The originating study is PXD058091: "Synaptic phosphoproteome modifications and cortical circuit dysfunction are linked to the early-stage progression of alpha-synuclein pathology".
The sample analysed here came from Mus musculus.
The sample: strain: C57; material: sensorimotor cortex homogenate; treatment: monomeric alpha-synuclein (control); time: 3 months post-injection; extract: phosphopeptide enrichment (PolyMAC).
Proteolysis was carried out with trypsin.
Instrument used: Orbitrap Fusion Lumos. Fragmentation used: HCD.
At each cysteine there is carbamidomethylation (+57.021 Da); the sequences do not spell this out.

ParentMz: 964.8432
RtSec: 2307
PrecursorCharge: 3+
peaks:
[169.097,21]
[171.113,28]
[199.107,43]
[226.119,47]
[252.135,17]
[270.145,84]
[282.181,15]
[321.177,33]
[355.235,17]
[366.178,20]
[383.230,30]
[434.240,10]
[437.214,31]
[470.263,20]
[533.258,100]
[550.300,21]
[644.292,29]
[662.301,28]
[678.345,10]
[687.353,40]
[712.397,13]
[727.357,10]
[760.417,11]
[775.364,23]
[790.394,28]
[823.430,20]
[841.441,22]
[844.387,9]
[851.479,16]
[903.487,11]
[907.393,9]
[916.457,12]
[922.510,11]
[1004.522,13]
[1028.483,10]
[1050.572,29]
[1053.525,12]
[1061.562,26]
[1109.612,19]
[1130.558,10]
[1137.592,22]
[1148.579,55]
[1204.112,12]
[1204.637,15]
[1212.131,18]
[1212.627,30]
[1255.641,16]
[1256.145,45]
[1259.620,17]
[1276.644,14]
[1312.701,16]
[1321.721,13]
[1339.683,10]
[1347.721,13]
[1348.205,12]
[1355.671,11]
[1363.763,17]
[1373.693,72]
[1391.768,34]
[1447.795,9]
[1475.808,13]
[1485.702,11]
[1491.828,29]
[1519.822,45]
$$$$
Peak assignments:
321.18,y3 +SSK
533.26,y5 +PD
662.30,y6 +E
790.39,y7 +K
903.49,y8 +L
1004.52,y9 +T
1061.56,y10 +G
1148.58,y11 +S
1276.64,y12 +Q
1373.69,y13 +P
687.35,y13(2+)
916.46,y17(2+)
1212.13,y22(2+)
1255.64,y23(2+) +S
1347.72,y25(2+) +AL
199.11,b2 +TP
270.15,b3 +A
383.23,b4 +L
470.26,b5 +S
851.48,b8 +PQR
1391.77,b13
1519.82,b14 +Q
760.42,b14(2+)
644.29,y6-H2O
1130.56,y11-H2O
1259.62,y12-NH3
1355.67,y13-H2O
252.14,b3-H2O
678.35,b7-NH3
171.11,a2
355.24,a4
1491.83,a14
169.10,internal-PA
226.12,internal-PQ
282.18,internal-PAL
1212.63,y22(2+) isotope
1256.15,y23(2+) isotope
Sequence: TPALSPQRPLTTQQPQSGTLKEPDSSK
Confidence in the match: secure
Other contenders: none in contention
Modifications: none
Elemental formula: C123H206N36O44
Monoisotopic mass: 2891.4989 Da
Precursor error: +3.1 ppm
Intensity explained: 72%
Backbone bonds with an ion: 17 of 26
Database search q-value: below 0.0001
From protein: Synapsin-2 (Syn2, Q64332)
Residues the ladder does not order: T1-P2, P6-R8, P9-L10, T11-Q13, P23-D24, S25-K27